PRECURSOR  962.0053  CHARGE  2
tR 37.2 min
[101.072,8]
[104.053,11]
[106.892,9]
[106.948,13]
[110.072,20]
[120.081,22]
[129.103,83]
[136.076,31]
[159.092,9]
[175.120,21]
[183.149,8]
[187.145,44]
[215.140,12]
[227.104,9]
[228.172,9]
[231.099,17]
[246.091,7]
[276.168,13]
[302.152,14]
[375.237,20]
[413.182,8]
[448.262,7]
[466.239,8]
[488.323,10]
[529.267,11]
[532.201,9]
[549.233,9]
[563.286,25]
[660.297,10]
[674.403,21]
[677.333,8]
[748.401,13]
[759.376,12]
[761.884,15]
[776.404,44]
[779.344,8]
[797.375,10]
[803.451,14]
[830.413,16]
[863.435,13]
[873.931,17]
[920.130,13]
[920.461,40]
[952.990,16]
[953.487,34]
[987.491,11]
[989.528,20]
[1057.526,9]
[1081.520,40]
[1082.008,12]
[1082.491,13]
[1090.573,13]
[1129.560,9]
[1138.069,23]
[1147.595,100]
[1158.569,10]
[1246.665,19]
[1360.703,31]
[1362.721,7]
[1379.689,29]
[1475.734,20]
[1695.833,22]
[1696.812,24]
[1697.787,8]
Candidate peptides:
#1 KVGYDNVGTWEWIVTR 0.90
PTMs: none | Chemical formula: C89H131N23O25 | Theoretical neutral mass: 1921.9686 Da | Protein match: biotin carboxylase (DVU_2226, Q729X1) | Location: 290-305 | Order not fixed by the main ion series: K1-V2, G3-Y4
Fragment ions: 136.076 is immonium Y, 159.092 is immonium W, 175.120 is y(1), 228.172 is b(2), 276.168 is y(2), 375.237 is y(3), 448.262 is b(4), 488.323 is y(4), 563.286 is b(5), 660.297 is b(6)-NH3, 674.403 is y(5), 677.333 is b(6), 748.401 is a(7), 759.376 is b(7)-NH3, 776.404 is b(7), 803.451 is y(6), 952.990 is precursor-H2O++, 953.487 is precursor-NH3++, 989.528 is y(7), 1090.573 is y(8), 1147.595 is y(9), 1246.665 is y(10), 1360.703 is y(11), 1475.734 is y(12), 1695.833 is y(14)

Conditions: Species listed for the study: Nitratidesulfovibrio vulgaris str. Hildenborough and Methanococcus maripaludis S2. Sample conditions: material: whole cells; medium: CCMA medium, anaerobic, 37 °C; time: stationary phase. Proteolysis: trypsin. The spectra come from Orbitrap Exploris 480, and fragmentation was by HCD.